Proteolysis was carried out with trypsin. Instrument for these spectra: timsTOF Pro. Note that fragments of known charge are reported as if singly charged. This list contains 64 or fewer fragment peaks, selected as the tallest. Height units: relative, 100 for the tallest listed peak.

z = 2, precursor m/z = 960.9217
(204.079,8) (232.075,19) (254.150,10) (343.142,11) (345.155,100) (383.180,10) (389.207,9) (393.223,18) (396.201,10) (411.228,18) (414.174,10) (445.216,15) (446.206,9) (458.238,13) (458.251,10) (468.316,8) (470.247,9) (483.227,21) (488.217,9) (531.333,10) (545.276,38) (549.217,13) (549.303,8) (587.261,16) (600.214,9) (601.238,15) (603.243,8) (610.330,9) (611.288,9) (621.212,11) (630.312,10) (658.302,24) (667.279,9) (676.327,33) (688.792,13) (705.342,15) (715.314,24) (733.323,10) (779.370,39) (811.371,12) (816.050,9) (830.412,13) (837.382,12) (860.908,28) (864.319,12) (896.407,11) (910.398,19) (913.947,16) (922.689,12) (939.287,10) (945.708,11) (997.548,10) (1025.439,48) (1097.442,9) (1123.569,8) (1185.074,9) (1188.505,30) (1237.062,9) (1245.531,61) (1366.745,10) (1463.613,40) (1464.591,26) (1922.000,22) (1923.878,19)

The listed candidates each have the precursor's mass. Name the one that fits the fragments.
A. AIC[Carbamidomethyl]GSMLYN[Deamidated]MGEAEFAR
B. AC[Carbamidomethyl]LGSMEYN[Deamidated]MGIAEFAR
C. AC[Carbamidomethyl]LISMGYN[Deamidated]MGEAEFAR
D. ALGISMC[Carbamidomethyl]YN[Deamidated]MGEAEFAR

C fits best.

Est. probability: 0.99
Peak identities:
345.155  b3+
1245.531  y11+
1025.439  y9+
1463.613  y13+
779.370  y7+
545.276  b5+
676.327  b6+
1188.505  y10+
715.314  b7-H2O+
658.302  b6-H2O+
910.398  y8+
232.075  b2+
393.223  y3+
705.342  a7+
688.792  y12++
458.238  b4+
896.407  b8+
733.323  b7+
204.079  a2+